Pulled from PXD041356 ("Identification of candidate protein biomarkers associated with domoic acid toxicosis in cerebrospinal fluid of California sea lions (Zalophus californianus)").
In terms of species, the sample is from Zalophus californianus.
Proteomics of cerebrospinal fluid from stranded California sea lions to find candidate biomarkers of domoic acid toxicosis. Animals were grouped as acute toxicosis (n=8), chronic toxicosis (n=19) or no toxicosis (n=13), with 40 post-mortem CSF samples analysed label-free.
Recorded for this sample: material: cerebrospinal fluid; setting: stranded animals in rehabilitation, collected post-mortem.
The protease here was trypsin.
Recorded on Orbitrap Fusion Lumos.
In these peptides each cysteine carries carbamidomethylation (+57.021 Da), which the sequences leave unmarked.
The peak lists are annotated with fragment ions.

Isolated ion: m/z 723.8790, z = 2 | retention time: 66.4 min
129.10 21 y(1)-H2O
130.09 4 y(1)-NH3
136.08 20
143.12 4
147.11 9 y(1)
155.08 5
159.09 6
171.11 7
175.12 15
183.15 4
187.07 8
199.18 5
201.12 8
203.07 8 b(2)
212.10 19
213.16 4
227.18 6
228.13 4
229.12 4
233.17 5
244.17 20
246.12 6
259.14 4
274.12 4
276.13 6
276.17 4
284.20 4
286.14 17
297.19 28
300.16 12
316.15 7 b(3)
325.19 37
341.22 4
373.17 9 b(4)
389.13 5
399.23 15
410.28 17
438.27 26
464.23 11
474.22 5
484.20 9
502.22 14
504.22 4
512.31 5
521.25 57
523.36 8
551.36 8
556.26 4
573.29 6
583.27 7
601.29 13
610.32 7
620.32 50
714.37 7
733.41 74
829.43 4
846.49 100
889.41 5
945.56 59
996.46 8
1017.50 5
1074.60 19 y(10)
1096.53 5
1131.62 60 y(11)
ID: DSLGDEMLAAALLK
Assignment confidence: 0.80
Runners-up: DSLGEDMLAAALLK 0.10
Precursor neutral mass: 1445.743 Da
Probably co-isolated: SDIGEVILVGGMTR (2+, m/z 723.89): y(1) 175.12, y(2) 276.17, y(4) 464.23, b(5) 502.22, y(5) 521.25, y(6) 620.32, b(7) 714.37, y(7) 733.41, y(8) 846.49, y(9) 945.56